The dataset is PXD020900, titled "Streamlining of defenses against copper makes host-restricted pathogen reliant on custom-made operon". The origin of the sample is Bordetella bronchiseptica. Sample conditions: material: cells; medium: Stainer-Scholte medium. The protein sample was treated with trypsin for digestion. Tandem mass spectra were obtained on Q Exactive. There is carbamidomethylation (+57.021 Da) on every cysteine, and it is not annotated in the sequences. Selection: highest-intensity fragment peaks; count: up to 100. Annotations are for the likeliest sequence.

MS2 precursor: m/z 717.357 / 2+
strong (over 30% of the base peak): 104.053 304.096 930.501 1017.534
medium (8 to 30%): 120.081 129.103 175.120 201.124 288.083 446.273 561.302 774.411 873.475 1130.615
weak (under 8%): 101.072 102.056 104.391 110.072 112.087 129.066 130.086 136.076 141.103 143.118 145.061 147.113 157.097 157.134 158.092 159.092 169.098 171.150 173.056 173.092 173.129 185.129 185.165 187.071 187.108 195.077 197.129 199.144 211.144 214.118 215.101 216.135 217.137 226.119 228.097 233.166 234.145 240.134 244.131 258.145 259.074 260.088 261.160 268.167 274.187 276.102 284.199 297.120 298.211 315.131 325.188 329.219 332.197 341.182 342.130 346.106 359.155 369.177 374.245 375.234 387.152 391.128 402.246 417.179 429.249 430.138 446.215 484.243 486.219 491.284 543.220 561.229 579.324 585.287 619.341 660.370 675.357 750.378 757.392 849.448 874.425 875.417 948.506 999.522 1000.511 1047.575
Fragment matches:
  175.120 y1
  274.187 y2
  375.234 y3
  446.273 y4
  561.302 y5
  660.370 y6
  774.411 y7
  873.475 y8
  930.501 y9
  1017.534 y10
  1130.615 y11
  173.056 b2
  304.096 b3
  417.179 b4
  561.229 b6
  158.092 y1-NH3
  429.249 y4-NH3
  757.392 y7-NH3
  999.522 y10-H2O
  1000.511 y10-NH3
  543.220 b6-H2O
  145.061 a2
  276.102 a3
  129.103 internal-GV-CO
  157.097 internal-GV
  173.092 internal-AT
  173.129 internal-LS-CO
  187.071 internal-DA
  187.108 internal-VD-CO
  201.124 internal-LS
  214.118 internal-VN
  215.101 internal-VD
  226.119 internal-SGV-H2O
  240.134 internal-LSG-H2O
  244.131 internal-SGV
  258.145 internal-LSG
  104.053 immonium M
  112.087 immonium R-NH3
Plausible peptides:
1. DGMLSGVNVDATVR 0.99
Elemental formula: C58H100N18O22S | Theoretical neutral mass: 1432.6980 Da | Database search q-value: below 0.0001 | Taxon: Bordetella bronchiseptica | Observed mass: 1432.699 Da
Likely interfering peptide: DGDVVVVMGAGSISK/2 at m/z 717.37, with y1 147.113, y2 234.145, b3 288.083, b4 387.152, b5 486.219, y5 491.284, b6 585.287, y7 619.341, y8 750.378, y9 849.448